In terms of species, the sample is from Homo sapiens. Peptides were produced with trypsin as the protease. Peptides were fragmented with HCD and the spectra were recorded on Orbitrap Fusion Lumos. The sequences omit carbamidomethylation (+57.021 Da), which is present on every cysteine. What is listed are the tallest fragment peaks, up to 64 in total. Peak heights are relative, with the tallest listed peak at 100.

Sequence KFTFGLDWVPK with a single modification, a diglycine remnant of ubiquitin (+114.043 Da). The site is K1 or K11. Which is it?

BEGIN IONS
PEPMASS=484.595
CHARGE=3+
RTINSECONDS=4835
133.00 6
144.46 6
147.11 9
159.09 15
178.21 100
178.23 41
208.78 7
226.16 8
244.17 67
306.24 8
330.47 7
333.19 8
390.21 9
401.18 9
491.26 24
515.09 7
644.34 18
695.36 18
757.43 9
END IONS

The ions y2 at 244.17, b3 at 491.26 and b5 at 695.36 fit K1 and not K11. The peptide is K(+114.04)FTFGLDWVPK, with the modification on K1.

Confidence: confident, 99%
Peak annotations: 244.17 -> y2; 491.26 -> b3; 695.36 -> b5; 644.34 -> y5; 159.09 -> Imm-W; 147.11 -> y1; 390.21 -> b2; 757.43 -> y6; 401.18 -> internal DWV; 226.16 -> y2-H2O